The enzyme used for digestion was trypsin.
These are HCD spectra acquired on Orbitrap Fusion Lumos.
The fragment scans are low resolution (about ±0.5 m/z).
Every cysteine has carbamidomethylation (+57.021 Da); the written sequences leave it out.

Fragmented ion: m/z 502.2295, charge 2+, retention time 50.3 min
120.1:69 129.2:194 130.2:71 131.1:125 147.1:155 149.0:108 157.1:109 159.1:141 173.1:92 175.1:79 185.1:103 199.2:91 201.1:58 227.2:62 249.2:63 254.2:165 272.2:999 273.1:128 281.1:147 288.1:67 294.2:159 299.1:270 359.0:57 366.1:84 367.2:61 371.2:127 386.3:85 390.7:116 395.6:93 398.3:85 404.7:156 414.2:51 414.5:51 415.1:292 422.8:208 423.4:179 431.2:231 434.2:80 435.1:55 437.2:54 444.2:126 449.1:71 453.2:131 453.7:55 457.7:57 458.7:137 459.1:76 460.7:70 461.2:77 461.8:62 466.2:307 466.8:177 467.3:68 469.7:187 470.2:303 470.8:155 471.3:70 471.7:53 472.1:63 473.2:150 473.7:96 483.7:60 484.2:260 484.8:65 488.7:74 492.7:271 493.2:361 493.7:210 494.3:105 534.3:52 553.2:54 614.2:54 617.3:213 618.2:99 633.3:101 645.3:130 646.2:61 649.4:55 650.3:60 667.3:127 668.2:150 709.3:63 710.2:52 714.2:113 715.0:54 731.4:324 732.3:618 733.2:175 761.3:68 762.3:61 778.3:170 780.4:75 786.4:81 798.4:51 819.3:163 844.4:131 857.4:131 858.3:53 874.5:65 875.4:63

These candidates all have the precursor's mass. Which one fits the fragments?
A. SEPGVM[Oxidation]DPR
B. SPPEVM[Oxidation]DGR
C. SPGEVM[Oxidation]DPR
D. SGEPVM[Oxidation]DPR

SPGEVM[Oxidation]DPR, option C.

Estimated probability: 0.99
Peak labels:
* 272.2 = y2
* 732.3 = b7
* 493.2 = precursor-H2O²⁺
* 470.2 = b5
* 617.3 = b6
* 733.2 = b7 isotope
* 254.2 = y2-H2O
* 819.3 = y7
* 458.7 = y8²⁺
* 371.2 = b4
* 714.2 = b7-H2O
* 157.1 = a2 or y1-H2O
* 185.1 = b2
* 633.3 = y5
* 618.2 = b6 isotope
* 175.1 = y1
* 534.3 = y4